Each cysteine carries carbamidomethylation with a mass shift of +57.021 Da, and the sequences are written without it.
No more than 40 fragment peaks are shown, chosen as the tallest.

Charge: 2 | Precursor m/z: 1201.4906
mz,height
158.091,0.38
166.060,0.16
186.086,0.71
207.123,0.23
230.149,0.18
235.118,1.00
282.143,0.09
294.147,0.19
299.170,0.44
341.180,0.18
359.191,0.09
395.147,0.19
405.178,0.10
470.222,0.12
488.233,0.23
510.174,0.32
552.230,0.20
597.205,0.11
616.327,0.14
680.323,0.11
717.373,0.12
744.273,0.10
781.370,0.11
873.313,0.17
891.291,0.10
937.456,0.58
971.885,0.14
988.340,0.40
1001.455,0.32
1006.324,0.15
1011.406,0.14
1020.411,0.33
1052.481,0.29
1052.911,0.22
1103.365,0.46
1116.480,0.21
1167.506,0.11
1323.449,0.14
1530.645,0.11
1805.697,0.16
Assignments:
294.147: y2 +M(+15.99)K
552.230: y4 +EE
680.323: y5 +K
781.370: y6 +T
1001.455: y8 +GY
1116.480: y9 +N(+0.98)
186.086: b2 +NA
299.170: b3 +I
230.149: y2-64
359.191: y3-64
405.178: y3-18
488.233: y4-64
616.327: y5-64
717.373: y6-64
937.456: y8-64
1052.481: y9-64
1167.506: y10-64
1530.645: y13-64
1805.697: y15-64
282.143: b3-17
158.091: a2
395.147: internal-PHC
510.174: internal-PHCD
597.205: internal-PHCDS
744.273: internal-PHCDSF
What it could be: {"NAIPHCDSFEDN(+0.98)GYTKEEM(+15.99)K": 0.90}
Mods: deamidation on N12 and oxidation on M19; Calculated mass: 2400.9838 Da; Precursor mass error: -7.2 ppm; Matched intensity: 59%; Backbone bonds with an ion: 8 of 19

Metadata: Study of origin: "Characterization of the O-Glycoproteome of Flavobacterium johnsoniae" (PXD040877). The sample was taken from Flavobacterium johnsoniae UW101. The sample: strain: UW101; material: soluble fraction; extract: SDS-PAGE gel bands, trypsin digest. Proteolysis: trypsin. Note that the instrument was Orbitrap Fusion Lumos.